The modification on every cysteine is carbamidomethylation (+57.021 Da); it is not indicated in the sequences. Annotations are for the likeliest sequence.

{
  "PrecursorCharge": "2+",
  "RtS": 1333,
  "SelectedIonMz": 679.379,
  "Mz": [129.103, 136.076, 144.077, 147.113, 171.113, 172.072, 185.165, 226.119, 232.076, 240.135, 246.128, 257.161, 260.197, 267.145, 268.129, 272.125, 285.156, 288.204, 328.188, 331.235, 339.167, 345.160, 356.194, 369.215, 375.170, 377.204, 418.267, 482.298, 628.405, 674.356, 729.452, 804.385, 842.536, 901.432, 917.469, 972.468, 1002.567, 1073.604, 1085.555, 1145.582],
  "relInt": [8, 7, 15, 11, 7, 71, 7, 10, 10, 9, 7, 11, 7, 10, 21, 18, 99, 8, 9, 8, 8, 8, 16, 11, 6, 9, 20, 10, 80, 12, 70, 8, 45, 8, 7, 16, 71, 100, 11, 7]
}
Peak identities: 129.10: y1-H2O | 144.08: a2 | 147.11: y1 | 171.11: int. GL | 172.07: b2 | 232.08: int. AC | 257.16: a3 | 260.20: y2 | 267.15: b3-H2O | 268.13: b3-NH3 | 285.16: b3 | 331.24: y3 | 339.17: b4-NH3 | 345.16: int. LAC | 356.19: b4 | 369.22: int. PLSA | 375.17: int. CIT | 418.27: y4 | 482.30: int. PLSAL | 628.41: y6 | 729.45: y7 | 842.54: y8 | 1002.57: y9 | 1073.60: y10
Best hit: NGLACITPLSALK
Reliability: 99%
Modifications: only the fixed ones
Monoisotopic mass: 1356.7435 Da
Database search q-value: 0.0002
Source protein: Succinate dehydrogenase iron-sulfur subunit (VC_2088, Q9KQB2)
Residues: 71-83
Protein's organism: Vibrio cholerae
Precursor neutral mass: 1356.743 Da
Residues the ladder does not order: N1-G2, P8-L9
Looks chimeric with: DGVIADFYVTEK [z=2] - 272.13: b3 | 377.20: y3 | 901.43: y7 | 972.47: y8 | 1085.56: y9

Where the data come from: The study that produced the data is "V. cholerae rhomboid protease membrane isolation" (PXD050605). Sampled organism(s): Vibrio cholerae O1 biovar El Tor str. N16961. Experimental condition: strain: N16961; material: membrane fraction; fraction: gel band 10. Cleaved with trypsin. Spectra from Orbitrap Fusion Lumos.